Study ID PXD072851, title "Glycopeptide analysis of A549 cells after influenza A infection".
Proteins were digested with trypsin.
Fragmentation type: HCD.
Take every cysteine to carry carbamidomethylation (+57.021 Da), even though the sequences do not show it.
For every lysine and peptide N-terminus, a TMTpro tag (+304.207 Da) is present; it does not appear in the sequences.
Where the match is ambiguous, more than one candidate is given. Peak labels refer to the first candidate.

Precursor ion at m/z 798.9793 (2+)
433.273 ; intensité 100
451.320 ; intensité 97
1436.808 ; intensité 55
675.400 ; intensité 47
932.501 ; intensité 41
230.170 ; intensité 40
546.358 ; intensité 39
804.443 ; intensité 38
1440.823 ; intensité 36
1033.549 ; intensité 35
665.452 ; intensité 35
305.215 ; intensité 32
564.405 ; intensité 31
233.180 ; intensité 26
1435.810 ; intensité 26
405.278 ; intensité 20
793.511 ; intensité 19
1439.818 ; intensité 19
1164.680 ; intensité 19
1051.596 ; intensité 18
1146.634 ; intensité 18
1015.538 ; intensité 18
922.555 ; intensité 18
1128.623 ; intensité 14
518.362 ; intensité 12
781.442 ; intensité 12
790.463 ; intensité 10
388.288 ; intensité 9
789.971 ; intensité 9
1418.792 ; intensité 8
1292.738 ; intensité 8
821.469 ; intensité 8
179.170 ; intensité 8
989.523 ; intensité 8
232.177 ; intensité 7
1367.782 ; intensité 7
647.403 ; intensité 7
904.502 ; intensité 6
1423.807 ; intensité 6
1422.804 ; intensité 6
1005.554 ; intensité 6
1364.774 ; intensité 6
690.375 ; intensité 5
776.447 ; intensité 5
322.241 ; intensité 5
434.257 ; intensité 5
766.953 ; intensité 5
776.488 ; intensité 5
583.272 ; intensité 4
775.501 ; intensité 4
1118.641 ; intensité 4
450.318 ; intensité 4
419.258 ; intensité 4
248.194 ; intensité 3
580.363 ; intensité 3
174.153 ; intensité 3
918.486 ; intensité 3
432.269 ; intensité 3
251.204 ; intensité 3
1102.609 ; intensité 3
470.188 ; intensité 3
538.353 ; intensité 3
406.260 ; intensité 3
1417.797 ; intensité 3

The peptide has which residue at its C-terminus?
It is lysine (K).

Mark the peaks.
451.320  y1 +K
564.405  y2 +I
665.452  y3 +T
793.511  y4 +Q
922.555  y5 +E
1051.596  y6 +E
1164.680  y7 +I
433.273  b1 +Q
546.358  b2 +I
675.400  b3 +E
804.443  b4 +E
932.501  b5 +Q
1033.549  b6 +T
1146.634  b7 +I
775.501  y4-H2O
776.488  y4-NH3
1015.538  b6-H2O
1128.623  b7-H2O
405.278  a1
518.362  a2
647.403  a3
776.447  a4
904.502  a5
1005.554  a6
1118.641  a7
789.971  p-H2O++
790.463  p-NH3++
305.215  tag ion

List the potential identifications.
QIEEQTIK 0.99

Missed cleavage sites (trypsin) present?
Missed cleavages: none.